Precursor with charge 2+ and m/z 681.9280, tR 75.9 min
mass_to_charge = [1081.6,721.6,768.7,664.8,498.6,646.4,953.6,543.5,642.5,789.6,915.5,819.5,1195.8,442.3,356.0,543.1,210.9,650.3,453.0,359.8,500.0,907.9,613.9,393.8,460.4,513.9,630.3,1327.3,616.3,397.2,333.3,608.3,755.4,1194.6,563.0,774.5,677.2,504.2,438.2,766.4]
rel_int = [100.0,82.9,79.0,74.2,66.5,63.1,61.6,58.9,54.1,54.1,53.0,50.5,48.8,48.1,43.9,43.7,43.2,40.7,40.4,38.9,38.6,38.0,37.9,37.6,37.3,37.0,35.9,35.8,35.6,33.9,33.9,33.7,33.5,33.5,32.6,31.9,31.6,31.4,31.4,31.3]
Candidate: APIQVVIVPIWK, 99%
Chemical formula: C68H111N15O14
Share of listed intensity explained: 30%
Cleavages seen: 8 of 11
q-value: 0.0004
Precursor neutral mass: 1361.841 Da
Peptide ends: one end was not made by the enzyme
Peak annotations: 1081.6 [y9], 721.6 [b7], 646.4 [y11^2], 953.6 [y8], 543.5 [y4], 642.5 [y5], 333.3 [y2], 608.3 [b6], 755.4 [y6], 1194.6 [y10]

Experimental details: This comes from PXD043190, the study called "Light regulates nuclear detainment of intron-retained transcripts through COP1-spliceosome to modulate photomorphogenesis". Derived from Arabidopsis thaliana. The sample: genotype: DCS6 overexpression (YFP tag); treatment: immunoprecipitation bait DCS6 (YFP tag). Digest: trypsin. Mass spectrometer Orbitrap Fusion, fragmentation HCD. Low-resolution MS/MS; allow 0.5 m/z on fragment masses.